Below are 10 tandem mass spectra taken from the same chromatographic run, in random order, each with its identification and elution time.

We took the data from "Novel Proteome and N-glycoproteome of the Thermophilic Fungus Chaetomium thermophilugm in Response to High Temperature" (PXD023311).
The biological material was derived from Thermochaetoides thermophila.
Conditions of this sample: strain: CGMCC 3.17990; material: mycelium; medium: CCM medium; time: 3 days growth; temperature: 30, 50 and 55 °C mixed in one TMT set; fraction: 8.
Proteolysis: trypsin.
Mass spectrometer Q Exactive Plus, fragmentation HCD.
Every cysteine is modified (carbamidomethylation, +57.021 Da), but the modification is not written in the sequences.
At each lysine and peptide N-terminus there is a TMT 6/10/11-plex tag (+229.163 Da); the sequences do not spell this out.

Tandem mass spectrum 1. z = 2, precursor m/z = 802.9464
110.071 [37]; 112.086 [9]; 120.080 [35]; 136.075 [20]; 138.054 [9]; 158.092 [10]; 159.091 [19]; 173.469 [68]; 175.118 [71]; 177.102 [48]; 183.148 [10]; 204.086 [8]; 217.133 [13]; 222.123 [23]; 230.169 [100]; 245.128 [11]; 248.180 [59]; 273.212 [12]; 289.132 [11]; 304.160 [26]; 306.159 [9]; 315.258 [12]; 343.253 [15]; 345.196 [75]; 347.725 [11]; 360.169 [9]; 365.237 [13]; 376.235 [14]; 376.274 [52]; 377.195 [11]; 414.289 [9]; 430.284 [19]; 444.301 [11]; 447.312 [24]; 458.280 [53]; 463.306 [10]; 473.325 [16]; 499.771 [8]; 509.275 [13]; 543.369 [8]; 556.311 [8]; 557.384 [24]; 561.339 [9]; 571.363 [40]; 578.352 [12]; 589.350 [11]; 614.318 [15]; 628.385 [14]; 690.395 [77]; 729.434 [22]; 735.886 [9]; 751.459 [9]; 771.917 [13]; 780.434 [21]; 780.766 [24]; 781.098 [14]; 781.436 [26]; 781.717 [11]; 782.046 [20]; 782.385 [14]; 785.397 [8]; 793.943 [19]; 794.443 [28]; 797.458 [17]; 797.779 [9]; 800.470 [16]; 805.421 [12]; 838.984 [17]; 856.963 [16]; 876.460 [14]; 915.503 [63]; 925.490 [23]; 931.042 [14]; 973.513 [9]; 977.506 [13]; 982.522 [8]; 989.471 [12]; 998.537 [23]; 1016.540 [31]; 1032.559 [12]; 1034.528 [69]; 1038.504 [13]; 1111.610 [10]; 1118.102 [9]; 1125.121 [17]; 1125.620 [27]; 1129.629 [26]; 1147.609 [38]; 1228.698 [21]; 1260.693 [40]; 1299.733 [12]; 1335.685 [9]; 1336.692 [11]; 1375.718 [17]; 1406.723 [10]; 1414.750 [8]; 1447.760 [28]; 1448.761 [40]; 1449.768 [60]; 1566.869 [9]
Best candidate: DLLGTADTIVAMR
Estimated confidence: high
Explained peaks: 112.09 imm R-NH3; 158.09 y1-NH3; 175.12 y1; 230.17 intact tag; 289.13 y2-NH3; 306.16 y2; 345.20 b1; 360.17 y3-NH3; 377.20 y3; 430.28 a2; 458.28 b2; 543.37 a3; 571.36 b3; 589.35 y5; 628.39 b4; 690.40 y6; 729.43 b5; 793.94 precursor-H2O²⁺; 794.44 precursor-H2O²⁺ iso1; 800.47 b6; 805.42 y7; 876.46 y8; 915.50 b7; 977.51 y9; 998.54 b8-H2O; 1016.54 b8; 1034.53 y10; 1111.61 b9-H2O; 1129.63 b9; 1147.61 y11; 1228.70 b10; 1260.69 y12; 1299.73 b11
tR = 30.6 min

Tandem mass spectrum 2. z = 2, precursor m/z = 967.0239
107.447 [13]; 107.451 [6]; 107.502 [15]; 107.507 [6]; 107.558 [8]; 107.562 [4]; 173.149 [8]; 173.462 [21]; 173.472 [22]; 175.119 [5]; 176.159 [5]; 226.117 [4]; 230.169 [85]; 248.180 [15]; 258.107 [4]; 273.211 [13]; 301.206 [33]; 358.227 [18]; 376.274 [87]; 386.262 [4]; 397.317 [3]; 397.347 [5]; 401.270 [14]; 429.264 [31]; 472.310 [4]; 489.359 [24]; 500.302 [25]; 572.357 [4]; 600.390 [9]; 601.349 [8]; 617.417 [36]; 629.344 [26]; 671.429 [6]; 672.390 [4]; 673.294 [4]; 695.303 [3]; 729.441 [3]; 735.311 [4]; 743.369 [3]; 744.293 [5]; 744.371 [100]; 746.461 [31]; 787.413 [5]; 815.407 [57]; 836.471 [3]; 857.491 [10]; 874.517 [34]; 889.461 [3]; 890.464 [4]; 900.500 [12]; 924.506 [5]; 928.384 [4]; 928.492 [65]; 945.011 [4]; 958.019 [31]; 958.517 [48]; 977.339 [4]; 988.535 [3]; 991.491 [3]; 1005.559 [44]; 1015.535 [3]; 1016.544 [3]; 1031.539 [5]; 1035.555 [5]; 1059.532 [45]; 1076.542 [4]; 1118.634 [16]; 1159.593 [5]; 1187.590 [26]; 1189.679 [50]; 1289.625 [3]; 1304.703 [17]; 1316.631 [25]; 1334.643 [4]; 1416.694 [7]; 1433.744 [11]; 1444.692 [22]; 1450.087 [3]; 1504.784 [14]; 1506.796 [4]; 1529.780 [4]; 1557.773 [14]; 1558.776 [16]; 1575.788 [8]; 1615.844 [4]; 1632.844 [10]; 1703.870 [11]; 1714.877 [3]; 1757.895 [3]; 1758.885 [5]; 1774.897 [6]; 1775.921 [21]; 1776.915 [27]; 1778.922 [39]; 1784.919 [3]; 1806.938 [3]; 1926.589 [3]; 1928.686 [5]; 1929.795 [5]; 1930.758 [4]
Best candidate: AGAAEDALMQEQIK
Estimated confidence: high
Explained peaks: 230.17 intact tag; 258.11 internal QE; 273.21 a1; 301.21 b1; 358.23 b2; 376.27 y1; 401.27 a3; 429.26 b3; 472.31 a4; 489.36 y2; 500.30 b4; 600.39 y3-NH3; 601.35 a5; 617.42 y3; 629.34 b5; 744.37 b6; 746.46 y4; 787.41 a7; 815.41 b7; 857.49 y5-NH3; 874.52 y5; 900.50 a8; 928.49 b8; 958.02 precursor-H2O²⁺; 958.52 precursor-NH3²⁺; 988.54 y6-NH3; 1005.56 y6; 1031.54 a9; 1059.53 b9; 1118.63 y7; 1159.59 a10; 1187.59 b10; 1189.68 y8; 1304.70 y9; 1316.63 b11; 1416.69 a12; 1433.74 y10; 1444.69 b12; 1504.78 y11; 1529.78 a13; 1557.77 b13; 1558.78 b13 iso1; 1632.84 y13
tR = 23.0 min

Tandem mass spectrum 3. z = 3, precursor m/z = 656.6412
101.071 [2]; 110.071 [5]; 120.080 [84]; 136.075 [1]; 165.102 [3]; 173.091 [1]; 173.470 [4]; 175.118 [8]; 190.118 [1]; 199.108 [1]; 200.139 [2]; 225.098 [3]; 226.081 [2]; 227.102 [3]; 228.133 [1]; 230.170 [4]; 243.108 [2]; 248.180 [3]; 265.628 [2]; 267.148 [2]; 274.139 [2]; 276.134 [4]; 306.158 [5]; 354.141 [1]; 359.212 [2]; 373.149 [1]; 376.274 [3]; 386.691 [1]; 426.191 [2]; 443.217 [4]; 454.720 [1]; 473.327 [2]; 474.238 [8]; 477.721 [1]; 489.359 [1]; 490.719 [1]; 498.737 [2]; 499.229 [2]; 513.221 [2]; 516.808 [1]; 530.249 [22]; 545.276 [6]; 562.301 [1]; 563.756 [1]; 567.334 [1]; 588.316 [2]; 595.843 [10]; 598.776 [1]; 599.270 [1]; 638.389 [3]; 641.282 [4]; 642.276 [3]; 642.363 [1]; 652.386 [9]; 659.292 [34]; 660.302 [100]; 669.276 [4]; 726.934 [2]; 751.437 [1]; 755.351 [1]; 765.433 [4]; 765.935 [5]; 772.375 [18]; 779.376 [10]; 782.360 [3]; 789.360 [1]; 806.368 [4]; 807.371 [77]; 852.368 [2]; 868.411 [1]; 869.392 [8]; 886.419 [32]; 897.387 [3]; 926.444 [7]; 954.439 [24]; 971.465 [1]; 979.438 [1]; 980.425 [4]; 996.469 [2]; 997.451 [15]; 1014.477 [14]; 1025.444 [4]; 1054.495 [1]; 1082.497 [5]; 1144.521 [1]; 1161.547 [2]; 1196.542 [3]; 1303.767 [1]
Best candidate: EDADFFQNLESHMR
Estimated confidence: high
Explained peaks: 101.07 imm Q; 110.07 imm H; 120.08 imm F; 175.12 y1; 200.14 internal NL-CO; 225.10 internal SH; 228.13 internal NL; 230.17 intact tag; 243.11 internal QN; 265.63 y4²⁺; 276.13 internal FQ; 306.16 y2; 354.14 internal ESH; 359.21 b1; 386.69 y6²⁺; 426.19 y3-NH3; 443.22 y3; 474.24 b2; 498.74 y8-H2O²⁺; 499.23 y8-NH3²⁺; 513.22 y4-NH3; 530.25 y4; 545.28 b3; 641.28 y5-H2O; 659.29 y5; 660.30 b4; 755.35 y6-NH3; 772.38 y6; 779.38 a5; 789.36 b5-H2O; 807.37 b5; 868.41 y7-H2O; 869.39 y7-NH3; 886.42 y7; 926.44 a6; 954.44 b6; 996.47 y8-H2O; 997.45 y8-NH3; 1014.48 y8; 1054.50 a7; 1082.50 b7; 1144.52 y9-NH3; 1161.55 y9; 1196.54 b8
tR = 29.5 min

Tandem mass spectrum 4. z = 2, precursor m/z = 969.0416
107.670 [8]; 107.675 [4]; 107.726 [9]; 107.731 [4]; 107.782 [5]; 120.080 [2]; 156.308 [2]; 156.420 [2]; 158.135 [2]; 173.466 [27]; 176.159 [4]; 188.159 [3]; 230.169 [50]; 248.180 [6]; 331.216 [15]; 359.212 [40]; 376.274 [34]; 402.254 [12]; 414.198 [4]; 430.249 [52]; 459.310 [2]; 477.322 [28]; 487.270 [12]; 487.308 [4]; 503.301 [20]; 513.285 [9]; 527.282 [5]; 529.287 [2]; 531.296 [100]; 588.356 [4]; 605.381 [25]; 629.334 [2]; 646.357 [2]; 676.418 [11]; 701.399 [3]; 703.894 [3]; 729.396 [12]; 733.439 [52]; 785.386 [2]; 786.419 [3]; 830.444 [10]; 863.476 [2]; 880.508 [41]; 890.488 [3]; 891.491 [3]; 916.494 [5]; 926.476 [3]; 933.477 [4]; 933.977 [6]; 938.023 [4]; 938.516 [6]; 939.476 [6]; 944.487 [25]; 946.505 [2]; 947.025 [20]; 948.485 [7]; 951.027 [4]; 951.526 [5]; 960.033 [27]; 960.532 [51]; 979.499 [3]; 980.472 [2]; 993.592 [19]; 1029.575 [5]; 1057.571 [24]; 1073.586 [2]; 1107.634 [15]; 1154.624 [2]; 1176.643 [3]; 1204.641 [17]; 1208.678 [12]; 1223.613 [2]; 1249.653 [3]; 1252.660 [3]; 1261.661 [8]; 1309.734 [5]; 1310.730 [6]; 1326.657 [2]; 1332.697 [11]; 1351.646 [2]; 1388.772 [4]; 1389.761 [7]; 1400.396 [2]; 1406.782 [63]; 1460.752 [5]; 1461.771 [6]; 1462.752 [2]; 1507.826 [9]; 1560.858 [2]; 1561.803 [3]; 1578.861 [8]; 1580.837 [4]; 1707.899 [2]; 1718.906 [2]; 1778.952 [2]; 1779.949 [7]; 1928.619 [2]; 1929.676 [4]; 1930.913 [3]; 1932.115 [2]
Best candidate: EATPTTNLFGAQTK
Estimated confidence: high
Explained peaks: 120.08 imm F; 230.17 intact tag; 331.22 a1; 359.21 b1; 376.27 y1; 402.25 a2; 414.20 internal PTTN; 430.25 b2; 459.31 y2-H2O; 477.32 y2; 503.30 a3; 513.29 b3-H2O; 527.28 internal PTTNL; 531.30 b3; 588.36 y3-NH3; 605.38 y3; 646.36 y10-H2O²⁺; 676.42 y4; 701.40 a5; 703.89 y11²⁺; 729.40 b5; 733.44 y5; 830.44 b6; 863.48 y6-NH3; 880.51 y6; 916.49 a7; 926.48 b7-H2O; 944.49 b7; 960.03 precursor-H2O²⁺; 960.53 precursor-NH3²⁺; 993.59 y7; 1029.58 a8; 1057.57 b8; 1107.63 y8; 1176.64 a9; 1204.64 b9; 1208.68 y9; 1261.66 b10; 1309.73 y10; 1310.73 y10 iso1; 1332.70 b11; 1388.77 y11-H2O; 1389.76 y11-NH3; 1406.78 y11; 1460.75 b12; 1507.83 y12; 1560.86 y13-H2O; 1561.80 b13; 1578.86 y13
tR = 21.8 min

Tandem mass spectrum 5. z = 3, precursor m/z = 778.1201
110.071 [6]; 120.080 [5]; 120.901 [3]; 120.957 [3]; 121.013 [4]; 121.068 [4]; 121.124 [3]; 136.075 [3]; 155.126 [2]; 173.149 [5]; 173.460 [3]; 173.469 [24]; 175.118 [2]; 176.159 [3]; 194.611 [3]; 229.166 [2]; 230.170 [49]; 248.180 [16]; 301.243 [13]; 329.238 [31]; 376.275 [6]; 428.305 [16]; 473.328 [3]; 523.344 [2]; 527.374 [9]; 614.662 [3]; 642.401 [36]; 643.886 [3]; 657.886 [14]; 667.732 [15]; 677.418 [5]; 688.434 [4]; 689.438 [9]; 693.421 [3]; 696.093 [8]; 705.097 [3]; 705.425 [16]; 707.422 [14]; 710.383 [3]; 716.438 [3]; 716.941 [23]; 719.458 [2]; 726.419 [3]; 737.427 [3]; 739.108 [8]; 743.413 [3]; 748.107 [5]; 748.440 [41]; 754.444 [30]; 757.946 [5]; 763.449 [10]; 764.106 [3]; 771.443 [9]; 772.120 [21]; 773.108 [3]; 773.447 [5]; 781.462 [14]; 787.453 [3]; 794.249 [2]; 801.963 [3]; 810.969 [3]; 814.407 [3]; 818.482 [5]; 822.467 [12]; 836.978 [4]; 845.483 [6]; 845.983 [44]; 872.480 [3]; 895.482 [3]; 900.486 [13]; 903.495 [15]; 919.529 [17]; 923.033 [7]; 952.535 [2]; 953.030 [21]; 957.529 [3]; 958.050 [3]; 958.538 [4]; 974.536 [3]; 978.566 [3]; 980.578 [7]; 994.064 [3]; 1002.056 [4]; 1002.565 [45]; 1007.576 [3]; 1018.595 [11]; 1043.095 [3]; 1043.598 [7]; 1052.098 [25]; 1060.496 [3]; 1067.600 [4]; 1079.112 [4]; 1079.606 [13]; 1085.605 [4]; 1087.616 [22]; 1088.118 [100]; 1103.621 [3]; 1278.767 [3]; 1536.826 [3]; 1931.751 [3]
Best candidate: VVVDEEGKVTEKLEA
Estimated confidence: high
Explained peaks: 230.17 intact tag; 301.24 a1; 329.24 b1; 428.31 b2; 527.37 b3; 642.40 b4; 657.89 b8²⁺; 688.43 y8²⁺; 689.44 y4; 707.42 b9²⁺; 716.94 y9²⁺; 757.95 b10²⁺; 771.44 b5; 772.12 precursor-H2O³⁺; 781.46 y10²⁺; 818.48 y5; 822.47 b11²⁺; 836.98 y11-H2O²⁺; 845.98 y11²⁺; 900.49 b6; 903.50 y12²⁺; 919.53 y6; 953.03 y13²⁺; 1002.57 y14²⁺; 1018.60 y7
tR = 23.9 min

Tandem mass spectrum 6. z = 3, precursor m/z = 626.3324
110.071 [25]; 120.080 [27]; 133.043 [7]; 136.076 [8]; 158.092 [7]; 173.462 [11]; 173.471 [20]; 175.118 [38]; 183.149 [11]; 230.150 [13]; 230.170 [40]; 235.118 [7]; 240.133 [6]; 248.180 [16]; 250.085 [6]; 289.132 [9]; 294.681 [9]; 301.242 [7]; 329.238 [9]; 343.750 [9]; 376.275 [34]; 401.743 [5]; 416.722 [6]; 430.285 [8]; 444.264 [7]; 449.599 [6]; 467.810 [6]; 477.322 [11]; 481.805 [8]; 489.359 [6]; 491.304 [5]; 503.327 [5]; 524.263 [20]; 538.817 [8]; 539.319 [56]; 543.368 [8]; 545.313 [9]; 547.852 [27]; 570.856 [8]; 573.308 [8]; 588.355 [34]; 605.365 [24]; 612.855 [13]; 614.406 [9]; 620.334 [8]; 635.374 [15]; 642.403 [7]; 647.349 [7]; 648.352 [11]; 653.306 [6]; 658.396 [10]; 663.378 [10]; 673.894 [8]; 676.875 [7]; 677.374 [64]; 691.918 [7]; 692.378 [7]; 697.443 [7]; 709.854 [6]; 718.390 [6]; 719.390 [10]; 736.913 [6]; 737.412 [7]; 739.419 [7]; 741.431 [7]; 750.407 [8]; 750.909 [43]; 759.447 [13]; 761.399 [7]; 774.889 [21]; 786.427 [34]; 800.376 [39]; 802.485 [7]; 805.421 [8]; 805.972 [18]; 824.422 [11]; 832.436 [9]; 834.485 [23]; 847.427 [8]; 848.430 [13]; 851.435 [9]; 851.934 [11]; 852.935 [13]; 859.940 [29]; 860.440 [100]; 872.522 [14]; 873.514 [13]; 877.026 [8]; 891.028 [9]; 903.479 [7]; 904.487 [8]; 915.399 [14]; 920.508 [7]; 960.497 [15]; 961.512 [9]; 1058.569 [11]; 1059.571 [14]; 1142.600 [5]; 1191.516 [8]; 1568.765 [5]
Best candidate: VKFEDFEFAMR
Estimated confidence: fairly high
Explained peaks: 120.08 imm F; 158.09 y1-NH3; 175.12 y1; 230.17 intact tag; 289.13 y2-NH3; 301.24 a1; 329.24 b1; 343.75 b2²⁺; 481.81 b4²⁺; 524.26 y4; 539.32 b5²⁺; 612.86 b6²⁺; 620.33 precursor-H2O³⁺; 653.31 y5; 677.37 b7²⁺; 750.91 b8²⁺; 774.89 y10²⁺; 786.43 b9²⁺; 800.38 y6; 915.40 y7; 1191.52 y9
tR = 28.9 min

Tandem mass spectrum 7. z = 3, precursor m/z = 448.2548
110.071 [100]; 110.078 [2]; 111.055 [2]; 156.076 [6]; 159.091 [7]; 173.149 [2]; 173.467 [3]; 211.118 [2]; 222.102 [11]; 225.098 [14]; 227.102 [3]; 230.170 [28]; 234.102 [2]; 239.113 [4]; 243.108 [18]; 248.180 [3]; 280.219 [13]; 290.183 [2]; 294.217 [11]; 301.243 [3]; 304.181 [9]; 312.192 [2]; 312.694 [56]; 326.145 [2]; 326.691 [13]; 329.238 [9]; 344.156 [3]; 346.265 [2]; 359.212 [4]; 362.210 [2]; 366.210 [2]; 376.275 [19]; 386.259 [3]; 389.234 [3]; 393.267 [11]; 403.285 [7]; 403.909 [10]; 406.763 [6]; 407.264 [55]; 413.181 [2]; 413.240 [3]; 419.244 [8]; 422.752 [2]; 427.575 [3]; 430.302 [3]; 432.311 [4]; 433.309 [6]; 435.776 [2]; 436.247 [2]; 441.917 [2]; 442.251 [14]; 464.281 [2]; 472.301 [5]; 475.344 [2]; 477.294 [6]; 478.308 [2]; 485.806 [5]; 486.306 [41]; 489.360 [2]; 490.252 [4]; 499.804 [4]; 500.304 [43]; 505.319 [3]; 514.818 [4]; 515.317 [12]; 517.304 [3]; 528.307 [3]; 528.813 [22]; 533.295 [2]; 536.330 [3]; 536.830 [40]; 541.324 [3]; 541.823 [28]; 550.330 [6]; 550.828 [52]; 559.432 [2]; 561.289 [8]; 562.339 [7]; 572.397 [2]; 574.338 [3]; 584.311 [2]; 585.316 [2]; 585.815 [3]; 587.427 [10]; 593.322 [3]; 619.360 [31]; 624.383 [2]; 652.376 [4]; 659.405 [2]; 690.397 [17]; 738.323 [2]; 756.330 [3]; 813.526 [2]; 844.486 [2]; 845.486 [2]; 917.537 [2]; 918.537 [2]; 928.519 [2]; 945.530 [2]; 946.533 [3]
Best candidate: KPEWTHS
Estimated confidence: fairly high
Explained peaks: 110.07 imm H; 159.09 imm W; 211.12 internal TH-CO; 225.10 y2-H2O; 227.10 internal PE; 230.17 intact tag; 239.11 internal TH; 243.11 y2; 294.22 b1²⁺; 326.15 y3-H2O; 344.16 y3; 407.26 b3²⁺; 413.18 internal PEW; 442.25 precursor-H2O³⁺; 500.30 b4²⁺; 541.82 b5-H2O²⁺; 550.83 b5²⁺; 559.43 a1; 587.43 b1; 619.36 b6²⁺; 738.32 y6-H2O; 756.33 y6; 813.53 b3
tR = 12.8 min

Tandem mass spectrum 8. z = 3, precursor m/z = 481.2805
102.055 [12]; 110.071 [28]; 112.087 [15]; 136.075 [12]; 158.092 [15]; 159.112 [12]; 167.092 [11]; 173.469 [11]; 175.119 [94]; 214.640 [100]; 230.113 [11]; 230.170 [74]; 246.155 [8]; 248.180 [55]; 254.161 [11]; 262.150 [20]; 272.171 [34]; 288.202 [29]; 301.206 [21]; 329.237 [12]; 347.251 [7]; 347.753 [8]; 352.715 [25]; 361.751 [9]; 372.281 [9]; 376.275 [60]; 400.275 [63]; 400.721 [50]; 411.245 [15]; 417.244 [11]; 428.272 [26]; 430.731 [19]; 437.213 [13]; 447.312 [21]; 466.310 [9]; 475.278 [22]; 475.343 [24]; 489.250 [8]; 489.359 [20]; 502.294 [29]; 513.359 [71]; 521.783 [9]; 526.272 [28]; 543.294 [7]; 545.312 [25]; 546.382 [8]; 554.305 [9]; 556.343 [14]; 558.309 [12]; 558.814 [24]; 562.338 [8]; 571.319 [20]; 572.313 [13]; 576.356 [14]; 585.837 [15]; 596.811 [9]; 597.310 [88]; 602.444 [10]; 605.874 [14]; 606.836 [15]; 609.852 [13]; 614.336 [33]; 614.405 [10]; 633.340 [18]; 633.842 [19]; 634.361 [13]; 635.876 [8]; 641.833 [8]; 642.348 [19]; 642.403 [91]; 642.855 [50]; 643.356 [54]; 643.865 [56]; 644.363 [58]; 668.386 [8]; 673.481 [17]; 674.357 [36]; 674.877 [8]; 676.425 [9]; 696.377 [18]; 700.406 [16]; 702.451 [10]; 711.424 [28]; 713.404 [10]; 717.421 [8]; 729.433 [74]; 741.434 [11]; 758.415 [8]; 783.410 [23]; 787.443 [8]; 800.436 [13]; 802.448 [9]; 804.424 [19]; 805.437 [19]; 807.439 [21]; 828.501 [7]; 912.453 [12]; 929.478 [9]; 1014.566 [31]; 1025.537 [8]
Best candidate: AVLESVADRPR
Estimated confidence: high
Explained peaks: 102.06 imm E; 112.09 imm R-NH3; 158.09 y1-NH3; 175.12 y1; 214.64 y3²⁺; 230.17 intact tag; 254.16 y2-H2O; 272.17 y2; 301.21 b1; 372.28 a2; 400.28 b2; 400.72 y7²⁺; 411.25 y3-NH3; 428.27 y3; 475.28 precursor-H2O³⁺; 513.36 b3; 521.78 y9²⁺; 526.27 y4-NH3; 543.29 y4; 571.32 y10²⁺; 585.84 b9²⁺; 597.31 y5-NH3; 614.34 y5; 614.41 a4; 634.36 b10²⁺; 642.40 b4; 696.38 y6-NH3; 711.42 b5-H2O; 713.40 y6; 729.43 b5; 783.41 y7-NH3; 800.44 y7; 828.50 b6; 912.45 y8-NH3; 929.48 y8; 1014.57 b8; 1025.54 y9-NH3
tR = 15.0 min

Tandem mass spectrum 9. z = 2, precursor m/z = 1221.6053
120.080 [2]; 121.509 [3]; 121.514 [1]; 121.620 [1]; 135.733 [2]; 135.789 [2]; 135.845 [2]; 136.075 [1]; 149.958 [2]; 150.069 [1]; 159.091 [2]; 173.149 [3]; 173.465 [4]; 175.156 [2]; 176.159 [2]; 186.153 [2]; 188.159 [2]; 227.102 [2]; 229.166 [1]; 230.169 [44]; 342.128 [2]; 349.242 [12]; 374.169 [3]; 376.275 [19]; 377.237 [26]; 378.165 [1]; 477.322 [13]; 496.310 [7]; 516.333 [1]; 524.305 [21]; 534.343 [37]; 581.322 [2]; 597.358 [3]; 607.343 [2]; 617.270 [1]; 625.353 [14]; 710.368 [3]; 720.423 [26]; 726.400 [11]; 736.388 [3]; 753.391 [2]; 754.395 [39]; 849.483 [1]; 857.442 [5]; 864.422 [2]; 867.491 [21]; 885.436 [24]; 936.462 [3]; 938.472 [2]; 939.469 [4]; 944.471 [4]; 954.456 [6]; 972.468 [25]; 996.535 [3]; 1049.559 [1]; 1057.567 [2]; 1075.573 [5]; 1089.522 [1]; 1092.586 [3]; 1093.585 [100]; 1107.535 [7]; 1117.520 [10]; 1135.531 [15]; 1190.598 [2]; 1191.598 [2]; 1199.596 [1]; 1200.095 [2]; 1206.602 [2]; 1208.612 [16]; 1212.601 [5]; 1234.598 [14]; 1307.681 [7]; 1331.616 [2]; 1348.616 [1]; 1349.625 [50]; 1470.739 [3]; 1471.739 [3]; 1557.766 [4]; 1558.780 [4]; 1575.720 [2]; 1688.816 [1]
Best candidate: FFTEMSYVDPEFWGTK
Estimated confidence: high
Explained peaks: 120.08 imm F; 136.08 imm Y; 159.09 imm W; 227.10 internal PE; 230.17 intact tag; 342.13 internal DPE; 349.24 a1; 374.17 internal PEF; 376.28 y1; 377.24 b1; 378.17 internal FTE; 477.32 y2; 496.31 a2; 516.33 y3-H2O; 524.31 b2; 534.34 y3; 597.36 a3; 607.34 b3-H2O; 617.27 internal PEFWG; 625.35 b3; 720.42 y4; 726.40 a4; 736.39 b4-H2O; 754.40 b4; 849.48 y5-H2O; 857.44 a5; 867.49 y5; 885.44 b5; 944.47 a6; 954.46 b6-H2O; 972.47 b6; 996.54 y6; 1075.57 y7-H2O; 1093.59 y7; 1107.54 a7; 1117.52 b7-H2O; 1135.53 b7; 1190.60 y8-H2O; 1191.60 y8-H2O iso1; 1206.60 a8; 1208.61 y8; 1212.60 precursor-H2O²⁺; 1234.60 b8; 1307.68 y9; 1331.62 b9-H2O; 1349.63 b9; 1470.74 y10; 1471.74 y10 iso1; 1557.77 y11; 1558.78 y11 iso1; 1575.72 b11; 1688.82 y12
tR = 35.5 min

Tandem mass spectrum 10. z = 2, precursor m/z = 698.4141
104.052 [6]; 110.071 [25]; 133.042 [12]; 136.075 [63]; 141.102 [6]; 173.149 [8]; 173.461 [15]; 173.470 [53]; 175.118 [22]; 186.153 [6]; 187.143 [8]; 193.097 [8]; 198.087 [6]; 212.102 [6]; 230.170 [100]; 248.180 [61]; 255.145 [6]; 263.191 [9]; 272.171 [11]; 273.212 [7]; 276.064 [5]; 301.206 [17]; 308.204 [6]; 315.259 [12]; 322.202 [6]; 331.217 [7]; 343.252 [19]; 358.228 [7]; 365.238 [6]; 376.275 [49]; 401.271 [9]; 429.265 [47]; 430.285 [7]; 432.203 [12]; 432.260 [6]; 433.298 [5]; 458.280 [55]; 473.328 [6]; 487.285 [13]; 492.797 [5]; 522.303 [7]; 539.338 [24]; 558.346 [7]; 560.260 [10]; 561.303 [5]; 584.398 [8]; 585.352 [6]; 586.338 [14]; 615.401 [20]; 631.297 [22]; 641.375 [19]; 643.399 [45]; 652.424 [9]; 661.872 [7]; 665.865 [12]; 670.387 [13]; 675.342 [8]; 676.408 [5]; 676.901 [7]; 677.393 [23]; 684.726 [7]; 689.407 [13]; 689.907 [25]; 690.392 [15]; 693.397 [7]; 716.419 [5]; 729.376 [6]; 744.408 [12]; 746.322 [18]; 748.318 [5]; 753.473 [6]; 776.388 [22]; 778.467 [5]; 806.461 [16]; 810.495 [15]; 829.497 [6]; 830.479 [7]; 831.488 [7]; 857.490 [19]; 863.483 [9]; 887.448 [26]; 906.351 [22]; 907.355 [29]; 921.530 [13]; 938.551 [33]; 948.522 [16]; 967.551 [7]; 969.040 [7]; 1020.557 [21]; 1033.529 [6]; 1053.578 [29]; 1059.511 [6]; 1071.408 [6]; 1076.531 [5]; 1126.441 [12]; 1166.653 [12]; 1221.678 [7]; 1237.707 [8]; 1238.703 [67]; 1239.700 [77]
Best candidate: LDQGTLYK
Estimated confidence: high
Explained peaks: 136.08 imm Y; 230.17 intact tag; 315.26 a1; 343.25 b1; 376.28 y1; 430.29 a2; 458.28 b2; 539.34 y2; 558.35 a3; 586.34 b3; 652.42 y3; 689.41 precursor-H2O²⁺; 689.91 precursor-NH3²⁺; 716.42 a5; 744.41 b5; 753.47 y4; 810.50 y5; 829.50 a6; 857.49 b6; 921.53 y6-NH3; 938.55 y6; 1020.56 b7; 1053.58 y7
tR = 19.8 min